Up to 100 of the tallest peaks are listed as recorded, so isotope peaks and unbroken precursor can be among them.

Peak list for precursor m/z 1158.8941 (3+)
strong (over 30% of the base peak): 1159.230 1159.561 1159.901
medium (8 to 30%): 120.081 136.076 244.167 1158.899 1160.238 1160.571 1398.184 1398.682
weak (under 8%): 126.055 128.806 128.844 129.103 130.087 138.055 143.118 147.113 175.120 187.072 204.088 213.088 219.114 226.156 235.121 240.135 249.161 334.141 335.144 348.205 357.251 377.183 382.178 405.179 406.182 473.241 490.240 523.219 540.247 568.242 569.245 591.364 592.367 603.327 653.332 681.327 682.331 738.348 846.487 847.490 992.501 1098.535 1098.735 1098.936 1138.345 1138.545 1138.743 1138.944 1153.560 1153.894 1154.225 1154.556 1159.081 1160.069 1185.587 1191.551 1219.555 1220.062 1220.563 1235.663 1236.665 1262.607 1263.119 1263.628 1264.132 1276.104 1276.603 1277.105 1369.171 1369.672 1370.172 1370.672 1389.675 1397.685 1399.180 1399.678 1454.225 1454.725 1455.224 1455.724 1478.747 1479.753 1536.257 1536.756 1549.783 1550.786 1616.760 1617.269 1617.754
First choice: GEFAYIGPDGVTYAVTYVANEGGFQPSAPHIPK and a sodium ion in place of a proton (+21.982 Da), position not fixed by the fragments (0.40)
Fragment annotation:
m/z 147.113: y(1)
m/z 244.167: y(2)
m/z 357.251: y(3)
m/z 591.364: y(5)
m/z 846.487: y(8)
m/z 1235.663: y(12)
m/z 1478.747: y(14)
m/z 1549.783: y(15)
m/z 1369.171: y(26)++
m/z 1397.685: y(27)++
m/z 1454.225: y(28)++
m/z 187.072: b(2)
m/z 334.141: b(3)
m/z 405.179: b(4)
m/z 568.242: b(5)
m/z 681.327: b(6)
m/z 738.348: b(7)
m/z 129.103: y(1)-H2O
m/z 130.087: y(1)-NH3
m/z 226.156: y(2)-H2O
m/z 377.183: a(4)
m/z 540.247: a(5)
m/z 653.332: a(6)
m/z 1158.899: precursor+++
m/z 219.114: internal FA
m/z 235.121: internal PH
m/z 348.205: internal PHI
m/z 382.178: internal FAY
m/z 490.240: internal PSAPH
m/z 603.327: internal PSAPHI
m/z 120.081: F immonium
m/z 136.076: Y immonium
m/z 335.144: b(3) iso1
m/z 406.182: b(4) iso1
m/z 569.245: b(5) iso1
m/z 592.367: y(5) iso1
m/z 682.331: b(6) iso1
m/z 847.490: y(8) iso1
m/z 1159.230: precursor+++ iso1
m/z 1159.561: precursor+++ iso2
m/z 1159.901: precursor+++ iso3
m/z 1236.665: y(12) iso1
m/z 1369.672: y(26)++ iso1
m/z 1370.172: y(26)++ iso2
m/z 1370.672: y(26)++ iso3
m/z 1398.184: y(27)++ iso1
m/z 1398.682: y(27)++ iso2
m/z 1399.180: y(27)++ iso3
m/z 1454.725: y(28)++ iso1
m/z 1455.224: y(28)++ iso2
m/z 1455.724: y(28)++ iso3
m/z 1479.753: y(14) iso1
m/z 1550.786: y(15) iso1

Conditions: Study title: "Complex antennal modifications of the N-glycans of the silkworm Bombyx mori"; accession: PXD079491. This one is from Bombyx mori. Recorded for this sample: extract: HILIC glycopeptide enrichment, trypsin in-solution digest. Proteins were cut into peptides with trypsin. The measurements used Q Exactive HF as the mass spectrometer and HCD for fragmentation.